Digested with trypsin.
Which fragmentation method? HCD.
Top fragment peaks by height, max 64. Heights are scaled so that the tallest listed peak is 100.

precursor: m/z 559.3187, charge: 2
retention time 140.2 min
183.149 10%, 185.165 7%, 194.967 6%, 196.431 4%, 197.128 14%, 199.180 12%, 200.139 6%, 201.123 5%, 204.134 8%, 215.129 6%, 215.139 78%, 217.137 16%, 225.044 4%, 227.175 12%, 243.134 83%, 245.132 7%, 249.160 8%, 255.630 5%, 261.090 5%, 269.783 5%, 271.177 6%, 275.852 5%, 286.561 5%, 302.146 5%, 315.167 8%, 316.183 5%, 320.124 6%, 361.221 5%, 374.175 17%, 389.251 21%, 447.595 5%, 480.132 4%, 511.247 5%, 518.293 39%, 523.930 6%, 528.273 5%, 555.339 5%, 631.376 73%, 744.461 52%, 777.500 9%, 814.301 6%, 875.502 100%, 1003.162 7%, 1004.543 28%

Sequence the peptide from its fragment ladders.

The 2+ precursor ion, m/z 559.3187, has neutral mass 1116.623 Da.

y ladder (C-terminus first), start = water + proton (19.018):
y ion 389.251: +370.233 = an open gap
y ion 518.293: +129.042 = E
y ion 631.376: +113.083 = L/I
y ion 744.461: +113.085 = L/I
y ion 875.502: +131.041 = M
y ion 1004.543: +129.041 = E
Spacing between the final y ion and MH+: 113.09 = L/I

b series, N-terminal residue first, counted from a proton (1.007):
b2 243.134: +242.127 = a gap consistent with E + L/I, or K + N
b3 374.175: +131.041 = M

The steps fix LEMLLE[370.233], where a mass stands for residues that they leave open. Each L may be isoleucine.

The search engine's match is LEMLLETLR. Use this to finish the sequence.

370.233 = TLR (calculated 370.233)
The whole peptide comes to 1116.621 Da, against 1116.623 measured.

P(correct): 0.99
Peak annotations: 199.180: int LL-CO | 215.139: a2 | 217.137: int ML-CO | 227.175: int LL | 243.134: b2 | 245.132: int ML | 261.090: int EM | 271.177: y2-NH3 | 374.175: b3 | 389.251: y3 | 518.293: y4 | 631.376: y5 | 744.461: y6 | 875.502: y7 | 1004.543: y8